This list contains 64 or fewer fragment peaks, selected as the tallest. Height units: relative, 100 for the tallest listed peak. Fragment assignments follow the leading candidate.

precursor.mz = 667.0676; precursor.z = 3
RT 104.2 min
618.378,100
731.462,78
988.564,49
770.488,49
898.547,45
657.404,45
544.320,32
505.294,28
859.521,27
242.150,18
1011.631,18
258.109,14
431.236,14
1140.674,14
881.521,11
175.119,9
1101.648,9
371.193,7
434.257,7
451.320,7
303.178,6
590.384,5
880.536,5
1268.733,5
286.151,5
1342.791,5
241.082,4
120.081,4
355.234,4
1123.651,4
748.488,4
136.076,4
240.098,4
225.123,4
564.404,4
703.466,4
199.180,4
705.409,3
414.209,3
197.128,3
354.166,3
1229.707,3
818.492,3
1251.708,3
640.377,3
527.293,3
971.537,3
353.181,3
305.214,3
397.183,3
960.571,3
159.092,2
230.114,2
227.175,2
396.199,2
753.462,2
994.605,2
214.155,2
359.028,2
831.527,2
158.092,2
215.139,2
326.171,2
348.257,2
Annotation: 175.119 is y1+ +R | 303.178 is y2+ +Q | 431.236 is y3+ +Q | 544.320 is y4+ +I | 657.404 is y5+ +I | 770.488 is y6+ +L | 898.547 is y7+ +Q | 1011.631 is y8+ +L | 1140.674 is y9+ +E | 1268.733 is y10+ +Q | 434.257 is b1+ +(tmtpro)-E | 505.294 is b2+ +A | 618.378 is b3+ +L | 731.462 is b4+ +L | 859.521 is b5+ +Q | 988.564 is b6+ +E | 1101.648 is b7+ +L | 1229.707 is b8+ +Q | 1342.791 is b9+ +L | 158.092 is y1-NH3+ | 286.151 is y2-NH3+ | 414.209 is y3-NH3+ | 527.293 is y4-NH3+ | 640.377 is y5-NH3+ | 753.462 is y6-NH3+ | 881.521 is y7-NH3+ | 994.605 is y8-NH3+ | 1123.651 is y9-NH3+ | 1251.708 is y10-NH3+ | 971.537 is b6-NH3+ | 590.384 is a3+ | 703.466 is a4+ | 831.527 is a5+ | 960.571 is a6+ | 199.180 is internal LL-CO | 214.155 is internal LQ-CO | 227.175 is internal LL | 230.114 is internal QE-CO | 240.098 is internal QE-H2O | 242.150 is internal LQ | 258.109 is internal QE | 353.181 is internal LQE-H2O | 355.234 is internal LLQ | 371.193 is internal LQE | 305.214 is whole tag
Candidates, best first:
1. (tmtpro)-EALLQELQLIIQQR (0.99)
PTMs: a TMTpro tag on the N-terminus; Molecular formula: C83[13C]7H156N22[15N]2O26; Intensity explained: 91%; Bonds covered: 13 of 13; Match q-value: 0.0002; Protein: WWC family member 3 (Wwc3, M0R8P6); Organism: Rattus norvegicus; Measured neutral mass: 1998.181 Da

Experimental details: Sample organism: Rattus norvegicus. The sample: material: hippocampus; time: young adult (8 weeks old at start); tmt mix: ethanol gavage and water gavage rats; fraction: 13. Proteins were cut into peptides with trypsin. MS instrument: Q Exactive HF.